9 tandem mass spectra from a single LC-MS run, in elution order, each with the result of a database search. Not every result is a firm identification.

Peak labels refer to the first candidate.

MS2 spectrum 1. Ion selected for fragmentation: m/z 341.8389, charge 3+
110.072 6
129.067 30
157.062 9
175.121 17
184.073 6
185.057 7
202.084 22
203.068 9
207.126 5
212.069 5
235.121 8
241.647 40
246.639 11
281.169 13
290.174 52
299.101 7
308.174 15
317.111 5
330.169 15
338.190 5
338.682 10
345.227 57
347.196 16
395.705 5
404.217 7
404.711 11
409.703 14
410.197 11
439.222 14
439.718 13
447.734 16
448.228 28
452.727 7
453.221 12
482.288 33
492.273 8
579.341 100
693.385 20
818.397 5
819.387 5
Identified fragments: 175.121 = y1 +R; 345.227 = y3 +GL; 482.288 = y4 +H; 241.647 = y4++; 579.341 = y5 +P; 290.174 = y5++; 693.385 = y6 +N; 347.196 = y6++; 404.711 = y7++ +N[+0.9840]; 448.228 = y8++ +S; 129.067 = b2 +GA; 338.682 = y6-NH3++; 439.222 = y8-H2O++; 439.718 = y8-NH3++; 185.057 = internal-SN[+0.9840]-H2O; 203.068 = internal-SN[+0.9840]; 207.126 = internal-PH-CO; 235.121 = internal-PH; 299.101 = internal-SN[+0.9840]N-H2O; 308.174 = internal-HGL; 317.111 = internal-SN[+0.9840]N; 110.072 = H immonium
Possible sequences:
* GASN[+0.9840]NPHGLR (prob. 98%)
Elemental formula: C41H66N16O15; Neutral mass: 1022.495 Da

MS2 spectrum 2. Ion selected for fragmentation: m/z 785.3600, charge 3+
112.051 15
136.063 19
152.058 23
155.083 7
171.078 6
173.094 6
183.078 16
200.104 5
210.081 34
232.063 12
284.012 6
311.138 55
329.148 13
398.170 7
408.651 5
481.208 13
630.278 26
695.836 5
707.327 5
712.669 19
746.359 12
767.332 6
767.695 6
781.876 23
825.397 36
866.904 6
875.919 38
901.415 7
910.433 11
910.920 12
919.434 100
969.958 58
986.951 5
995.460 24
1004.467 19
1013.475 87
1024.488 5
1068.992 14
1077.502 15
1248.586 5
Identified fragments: 630.278 = y6; 767.332 = y7 +H; 1024.488 = y9 +TR; 1248.586 = y11 +SH; 695.836 = y13++ +AA; 746.359 = y14++ +T; 781.876 = y15++ +A; 825.397 = y16++ +S; 875.919 = y17++ +T; 919.434 = y18++ +S; 969.958 = y19++ +T; 1013.475 = y20++ +S; 1077.502 = y21++ +Q; 329.148 = b3 +EAQ; 1004.467 = b20++; 866.904 = y17-H2O++; 910.433 = y18-H2O++; 910.920 = y18-NH3++; 1068.992 = y21-NH3++; 183.078 = b2-H2O; 311.138 = b3-H2O; 398.170 = b4-H2O; 707.327 = b15-H2O++; 995.460 = b20-H2O++; 173.094 = a2; 200.104 = internal-AQ
Possible sequences:
* EAQSTSTSATAASHTRHPEGVND (prob. 90%)
Elemental formula: C93H148N32O40; Neutral mass: 2353.058 Da

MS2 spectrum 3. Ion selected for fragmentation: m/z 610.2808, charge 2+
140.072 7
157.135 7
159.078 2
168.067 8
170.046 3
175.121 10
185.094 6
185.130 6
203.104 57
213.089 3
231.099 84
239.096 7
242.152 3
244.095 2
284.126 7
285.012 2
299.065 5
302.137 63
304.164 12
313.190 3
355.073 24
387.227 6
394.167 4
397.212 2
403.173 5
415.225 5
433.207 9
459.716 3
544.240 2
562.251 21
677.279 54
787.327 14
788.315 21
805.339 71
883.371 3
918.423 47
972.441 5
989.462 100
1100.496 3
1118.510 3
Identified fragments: 175.121 = y1 +R; 304.164 = y2 +E; 433.207 = y3 +E; 562.251 = y4 +E; 677.279 = y5 +D; 805.339 = y6 +Q; 403.173 = y6++; 918.423 = y7 +L; 459.716 = y7++; 989.462 = y8 +A; 1118.510 = y9 +E; 231.099 = b2 +TE; 302.137 = b3 +A; 415.225 = b4 +L; 544.240 = y4-H2O; 787.327 = y6-H2O; 788.315 = y6-NH3; 394.167 = y6-H2O++; 972.441 = y8-NH3; 1100.496 = y9-H2O; 213.089 = b2-H2O; 284.126 = b3-H2O; 397.212 = b4-H2O; 203.104 = a2; 387.227 = a4; 157.135 = internal-AL-CO; 185.130 = internal-AL; 242.152 = internal-LQ; 244.095 = internal-QD; 313.190 = internal-ALQ
Possible sequences:
* TEALQDEEER (prob. 99%)
Elemental formula: C48H78N14O23; Neutral mass: 1218.547 Da

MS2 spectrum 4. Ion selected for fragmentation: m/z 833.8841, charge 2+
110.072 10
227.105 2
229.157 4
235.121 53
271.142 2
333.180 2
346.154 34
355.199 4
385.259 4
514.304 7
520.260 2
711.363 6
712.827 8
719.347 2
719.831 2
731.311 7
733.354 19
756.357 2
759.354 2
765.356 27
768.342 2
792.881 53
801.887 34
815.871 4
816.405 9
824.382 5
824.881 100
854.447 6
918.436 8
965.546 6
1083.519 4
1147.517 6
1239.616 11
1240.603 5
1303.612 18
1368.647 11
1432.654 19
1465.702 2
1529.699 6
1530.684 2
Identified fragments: 229.157 = y2 +PI; 385.259 = y3 +R; 514.304 = y4 +E; 918.436 = y7 +QM[+15.9949]E; 1147.517 = y9 +ND; 1303.612 = y11 +GV; 1432.654 = y12 +E; 1529.699 = y13 +P; 765.356 = y13++; 235.121 = b2 +HP; 520.260 = b5 +EGV; 768.342 = b13++; 854.447 = y7-CH4SO; 1083.519 = y9-CH4SO; 1239.616 = y11-CH4SO; 1368.647 = y12-CH4SO; 1465.702 = y13-CH4SO; 733.354 = y13-CH4SO++; 756.357 = y13-H2O++; 346.154 = b3-H2O; 731.311 = b7-H2O; 801.887 = precursor-CH4SO++; 824.881 = precursor-H2O++; 227.105 = internal-PE; 271.142 = internal-GVN; 110.072 = H immonium
Possible sequences:
* HPEGVNDQM[+15.9949]EERPI (prob. 99%)
Elemental formula: C68H107N21O26S; Neutral mass: 1665.754 Da

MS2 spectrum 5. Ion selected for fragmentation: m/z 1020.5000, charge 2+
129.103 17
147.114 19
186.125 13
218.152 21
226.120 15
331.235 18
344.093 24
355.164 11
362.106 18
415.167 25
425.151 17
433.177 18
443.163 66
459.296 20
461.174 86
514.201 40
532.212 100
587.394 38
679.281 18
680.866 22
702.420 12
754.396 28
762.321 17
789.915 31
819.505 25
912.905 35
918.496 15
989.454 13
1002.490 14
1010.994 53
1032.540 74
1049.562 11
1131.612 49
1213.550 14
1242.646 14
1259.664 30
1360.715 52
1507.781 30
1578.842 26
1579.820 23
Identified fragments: 147.114 = y1 +K; 218.152 = y2 +A; 331.235 = y3 +L; 459.296 = y5 +GA; 587.394 = y6 +K; 702.420 = y7 +D; 918.496 = y9 +SE; 1032.540 = y10 +N; 1131.612 = y11 +V; 1259.664 = y12 +Q; 1360.715 = y13 +T; 680.866 = y13++; 1507.781 = y14 +F; 754.396 = y14++; 789.915 = y15++ +A; 129.103 = y1-H2O; 1242.646 = y12-NH3; 186.125 = internal-KG
Possible sequences:
* C[+57.0215]TTVAFTQVNSEDKGALAK (prob. 90%)
Elemental formula: C86H142N24O31S; Neutral mass: 2038.985 Da

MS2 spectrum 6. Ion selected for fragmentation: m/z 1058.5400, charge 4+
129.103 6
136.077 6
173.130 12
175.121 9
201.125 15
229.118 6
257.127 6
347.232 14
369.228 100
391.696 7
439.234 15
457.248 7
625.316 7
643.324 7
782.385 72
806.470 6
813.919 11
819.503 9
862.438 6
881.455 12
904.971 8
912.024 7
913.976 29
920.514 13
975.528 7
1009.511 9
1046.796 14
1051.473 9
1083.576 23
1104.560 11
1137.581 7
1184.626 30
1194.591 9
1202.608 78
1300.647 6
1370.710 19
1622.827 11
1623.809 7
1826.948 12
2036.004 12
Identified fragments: 175.121 = y1 +R; 369.228 = y3 +PP; 782.385 = y7; 391.696 = y7++; 881.455 = y8 +V; 1009.511 = y9 +Q; 1137.581 = y10 +Q; 1300.647 = y11 +Y; 1202.608 = y20++; 201.125 = internal-DL-CO; 229.118 = internal-DL; 257.127 = internal-QQ; 439.234 = internal-QVPN; 136.077 = Y immonium
Possible sequences:
* IEHFMFGEPRKLLTKDLVKENYLEYQQVPNSDPPR (prob. 60%)
* anything else (prob. 40%)
Neutral mass: 4230.131 Da

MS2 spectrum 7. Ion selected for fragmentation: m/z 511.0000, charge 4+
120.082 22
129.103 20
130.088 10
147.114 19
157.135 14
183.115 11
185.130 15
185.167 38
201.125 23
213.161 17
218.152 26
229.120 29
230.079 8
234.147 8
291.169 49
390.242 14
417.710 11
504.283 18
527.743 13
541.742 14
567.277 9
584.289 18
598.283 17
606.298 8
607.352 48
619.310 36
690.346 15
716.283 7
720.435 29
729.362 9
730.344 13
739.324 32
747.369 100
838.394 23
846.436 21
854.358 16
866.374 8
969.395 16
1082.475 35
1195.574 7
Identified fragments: 147.114 = y1 +K; 234.147 = y2 +S; 291.169 = y3 +G; 390.242 = y4 +V; 504.283 = y5 +N; 619.310 = y6 +D; 690.346 = y7 +A; 747.369 = y8 +G; 846.436 = y9 +V; 1082.475 = b8; 541.742 = b8++; 598.283 = b9++ +I; 130.088 = y1-NH3; 729.362 = y8-H2O; 730.344 = y8-NH3; 129.103 = a1; 185.167 = internal-IV-CO; 213.161 = internal-IV; 230.079 = internal-DN; 120.082 = F immonium
Possible sequences:
* [+43.0058]-LDDYPKC[+57.0215]FIVGADNVGSK (prob. 99%)
Elemental formula: C89H137N23O30S; Neutral mass: 2039.971 Da

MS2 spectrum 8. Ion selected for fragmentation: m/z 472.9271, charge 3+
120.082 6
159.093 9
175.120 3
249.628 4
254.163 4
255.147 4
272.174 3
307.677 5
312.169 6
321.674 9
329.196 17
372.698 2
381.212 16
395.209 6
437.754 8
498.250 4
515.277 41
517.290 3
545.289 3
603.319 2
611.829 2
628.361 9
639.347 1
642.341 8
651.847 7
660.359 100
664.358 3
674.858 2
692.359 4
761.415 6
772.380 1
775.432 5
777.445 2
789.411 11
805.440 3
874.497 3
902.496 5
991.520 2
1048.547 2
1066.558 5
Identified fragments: 175.120 = y1 +R; 272.174 = y2 +P; 329.196 = y3 +G; 515.277 = y4 +W; 628.361 = y5 +L; 775.432 = y6 +F; 1066.558 = y8 +YQ; 611.829 = y9++ +R; 660.359 = y10++ +P; 642.341 = b5; 321.674 = b5++; 789.411 = b6 +F; 395.209 = b6++; 902.496 = b7 +L; 254.163 = y2-H2O; 255.147 = y2-NH3; 312.169 = y3-NH3; 498.250 = y4-NH3; 249.628 = y4-NH3++; 603.319 = y9-NH3++; 651.847 = y10-NH3++; 772.380 = b6-NH3; 761.415 = a6; 874.497 = a7; 545.289 = internal-PRYQ; 692.359 = internal-PRYQF; 805.440 = internal-PRYQFL; 120.082 = F immonium; 159.093 = W immonium
Possible sequences:
* PPRYQFLWGPR (prob. 99%)
Elemental formula: C69H97N19O14; Neutral mass: 1415.759 Da

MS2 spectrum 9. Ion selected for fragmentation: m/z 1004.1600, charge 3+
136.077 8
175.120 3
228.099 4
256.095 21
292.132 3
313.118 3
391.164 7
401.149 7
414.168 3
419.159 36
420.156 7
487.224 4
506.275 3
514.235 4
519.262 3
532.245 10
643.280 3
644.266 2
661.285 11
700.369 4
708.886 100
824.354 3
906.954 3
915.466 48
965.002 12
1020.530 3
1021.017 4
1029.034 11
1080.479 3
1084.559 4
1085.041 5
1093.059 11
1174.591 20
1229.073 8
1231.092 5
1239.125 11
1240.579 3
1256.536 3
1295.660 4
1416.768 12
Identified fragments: 175.120 = y1 +R; 1416.768 = y11; 708.886 = y11++; 915.466 = y15++; 965.002 = y16++ +V; 1029.034 = y17++ +Q; 1093.059 = y18++ +Q; 1174.591 = y19++ +Y; 1239.125 = y20++ +E; 1295.660 = y21++ +L; 700.369 = y11-NH3++; 906.954 = y15-NH3++; 1084.559 = y18-NH3++; 292.132 = internal-YQ; 414.168 = internal-PNSD; 519.262 = internal-YQQV; 136.077 = Y immonium
Possible sequences:
* EKYLEYQQVPNSDPPRYQFLWGPR (prob. 90%)
Elemental formula: C140H200N36O39; Neutral mass: 3009.458 Da

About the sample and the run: In terms of species, the sample is from Homo sapiens. Precursors were fragmented using HCD.